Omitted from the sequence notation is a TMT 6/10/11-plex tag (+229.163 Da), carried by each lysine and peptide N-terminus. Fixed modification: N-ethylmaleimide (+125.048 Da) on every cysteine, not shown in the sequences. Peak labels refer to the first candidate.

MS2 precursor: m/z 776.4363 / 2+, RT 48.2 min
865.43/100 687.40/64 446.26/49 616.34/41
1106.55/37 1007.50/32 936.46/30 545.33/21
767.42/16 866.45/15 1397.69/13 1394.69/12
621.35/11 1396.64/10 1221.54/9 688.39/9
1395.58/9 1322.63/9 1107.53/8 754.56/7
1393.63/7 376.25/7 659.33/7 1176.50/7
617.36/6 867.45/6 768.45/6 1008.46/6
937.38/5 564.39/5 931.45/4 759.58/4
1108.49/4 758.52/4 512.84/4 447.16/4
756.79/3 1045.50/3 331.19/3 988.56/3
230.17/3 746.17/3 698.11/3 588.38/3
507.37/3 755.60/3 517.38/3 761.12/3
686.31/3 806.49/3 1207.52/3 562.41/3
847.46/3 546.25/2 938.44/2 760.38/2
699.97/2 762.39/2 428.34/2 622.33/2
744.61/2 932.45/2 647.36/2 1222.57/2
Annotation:
* 331.19 = b1
* 376.25 = y1
* 446.26 = b2
* 447.16 = b2+i
* 507.37 = y2
* 517.38 = a3
* 545.33 = b3
* 564.39 = y3
* 588.38 = a4
* 616.34 = b4
* 617.36 = b4+i
* 621.35 = y4
* 622.33 = y4+i
* 659.33 = a5
* 687.40 = b5
* 688.39 = b5+i
* 767.42 = p-H2O^2
* 847.46 = y6-H2O
* 865.43 = y6
* 866.45 = y6+i
* 931.45 = b7
* 932.45 = b7+i
* 936.46 = y7
* 937.38 = y7+i
* 988.56 = b8
* 1007.50 = y8
* 1008.46 = y8+i
* 1045.50 = b9
* 1106.55 = y9
* 1107.53 = y9+i
* 1176.50 = b10
* 1221.54 = y10
* 1222.57 = y10+i
Peptide candidates: {"TDVAAPFGGMK": "99%"}
Modifications: only the fixed ones; Share of listed intensity explained: 79%; Bond coverage: 9 of 10; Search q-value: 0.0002; Protein: Mitochondrial 10-formyltetrahydrofolate dehydrogenase (Aldh1l2, Q8K009); Protein positions: 887-897; Protein's organism: Mus musculus

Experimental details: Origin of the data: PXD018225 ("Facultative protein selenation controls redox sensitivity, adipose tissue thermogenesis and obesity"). Species of origin: Mus musculus. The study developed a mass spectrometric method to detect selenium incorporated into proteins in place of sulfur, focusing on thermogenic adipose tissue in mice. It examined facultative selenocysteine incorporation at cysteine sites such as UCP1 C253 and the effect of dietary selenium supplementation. For digestion, trypsin was used. Tandem mass spectra were obtained on LTQ Orbitrap Velos by means of CID fragmentation. Fragments were measured at unit resolution, so match them within 0.5 m/z.